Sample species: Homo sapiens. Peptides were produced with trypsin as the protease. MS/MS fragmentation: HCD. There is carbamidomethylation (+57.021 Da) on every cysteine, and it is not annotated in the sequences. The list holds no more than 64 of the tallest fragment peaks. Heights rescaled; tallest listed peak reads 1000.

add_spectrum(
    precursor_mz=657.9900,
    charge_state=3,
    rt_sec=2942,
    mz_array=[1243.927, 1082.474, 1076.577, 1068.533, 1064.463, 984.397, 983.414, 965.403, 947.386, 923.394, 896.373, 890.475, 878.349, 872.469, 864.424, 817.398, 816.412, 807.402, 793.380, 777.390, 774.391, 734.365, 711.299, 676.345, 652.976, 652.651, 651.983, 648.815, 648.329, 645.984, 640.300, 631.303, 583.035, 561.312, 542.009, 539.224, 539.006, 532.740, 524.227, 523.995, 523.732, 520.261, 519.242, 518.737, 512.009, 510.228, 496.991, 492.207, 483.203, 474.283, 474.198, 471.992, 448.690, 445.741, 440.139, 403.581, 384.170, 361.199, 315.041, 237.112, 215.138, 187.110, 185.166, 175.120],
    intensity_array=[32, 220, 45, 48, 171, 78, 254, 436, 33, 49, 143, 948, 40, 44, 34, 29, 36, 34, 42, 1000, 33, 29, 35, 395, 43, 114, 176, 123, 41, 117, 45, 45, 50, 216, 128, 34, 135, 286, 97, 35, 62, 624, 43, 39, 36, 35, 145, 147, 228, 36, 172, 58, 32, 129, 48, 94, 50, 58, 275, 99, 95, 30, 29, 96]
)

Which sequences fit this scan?
[Acetyl]-SVEHTDGQSVLTDSLWR
How sure: 0.90

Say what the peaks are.
y_6	777.39
y_7	890.48
b_9-18	965.40
y_5	676.35
b_10-18^2+	532.74
b_9	983.41
b_9-18^2+	483.20
b_10	1082.47
y_4	561.31
p-18^3+	651.98
b_10-18	1064.46
b_9^2+	492.21
b_8	896.37
y_7^2+	445.74
b_12^2+	648.82
y_1	175.12
int LT	215.14
y_2	361.20
y_9	1076.58
b_12-17^2+	640.30
y_7-18	872.47
y_3	474.28
b_6	711.30
b_8^2+	448.69

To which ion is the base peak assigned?
m/z 777.390 is y_6: the last 6 residues (TDSLWR), charge 1+.

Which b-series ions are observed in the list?
b6, b8, b9, b10 and b12.

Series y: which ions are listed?
y1, y2, y3, y4, y5, y6, y7 and y9.

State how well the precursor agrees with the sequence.
We calculate m/z 657.9851, so the error is +7.5 ppm.